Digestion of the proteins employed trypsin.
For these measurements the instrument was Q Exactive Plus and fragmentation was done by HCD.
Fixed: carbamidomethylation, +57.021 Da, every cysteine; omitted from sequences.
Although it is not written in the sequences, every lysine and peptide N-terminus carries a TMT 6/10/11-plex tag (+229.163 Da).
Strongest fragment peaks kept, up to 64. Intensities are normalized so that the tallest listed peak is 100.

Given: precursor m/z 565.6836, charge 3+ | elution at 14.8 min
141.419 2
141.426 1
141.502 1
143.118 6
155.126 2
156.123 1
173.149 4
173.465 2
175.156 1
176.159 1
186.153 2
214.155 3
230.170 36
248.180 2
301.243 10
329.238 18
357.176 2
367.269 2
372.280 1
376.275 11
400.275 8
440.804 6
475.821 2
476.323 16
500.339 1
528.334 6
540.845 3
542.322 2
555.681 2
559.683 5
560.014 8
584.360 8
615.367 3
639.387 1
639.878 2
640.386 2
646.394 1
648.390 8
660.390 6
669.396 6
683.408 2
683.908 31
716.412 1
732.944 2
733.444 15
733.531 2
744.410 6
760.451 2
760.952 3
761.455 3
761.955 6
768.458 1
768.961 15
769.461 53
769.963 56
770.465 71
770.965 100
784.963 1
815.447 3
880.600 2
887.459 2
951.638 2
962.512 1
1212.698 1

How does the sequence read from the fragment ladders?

For the precursor at m/z 565.6836 in charge state 3+, the neutral mass is 1694.029 Da.

We read the y series from the C-terminus, starting from water plus a proton (19.018):
y1 376.275: +357.257 = K(+229.16)
y2 733.531: +357.256 = K(+229.16)
y3 880.600: +147.069 = F
y4 951.638: +71.038 = A
Final y -> MH+: 743.40 = an unassigned stretch

For the b series, read from the N-terminus and start from a proton (1.007):
b1 329.238: +328.231 = V with the terminal +229.16
b2 400.275: +71.037 = A
b3 528.334: +128.059 = Q
b4 615.367: +87.033 = S
b5 744.410: +129.043 = E
b6 815.447: +71.037 = A
b7 962.512: +147.065 = F
The whole peptide (MH+ - H2O) lies 714.51 above the last b ion, matching maybe K(+229.16) + K(+229.16)

The peptide comes out as VAQSEAFKK, calculated mass 1694.034 Da.

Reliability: 99%
Assigned peaks: y1 = 376.275, y2 = 733.531, y2++ = 367.269, y3 = 880.600, y3++ = 440.804, y4 = 951.638, y4++ = 476.323, y5++ = 540.845, y6++ = 584.360, y7++ = 648.390, y8++ = 683.908, b1 = 329.238, b2 = 400.275, b3 = 528.334, b4 = 615.367, b5 = 744.410, b6 = 815.447, b7 = 962.512, b8++ = 660.390, y7-H2O++ = 639.387, y7-NH3++ = 639.878, a1 = 301.243, a2 = 372.280, a3 = 500.339, a5 = 716.412, prec-H2O+++ = 559.683, prec-NH3+++ = 560.014, tag ion = 230.170, y7-NH3++ iso1 = 640.386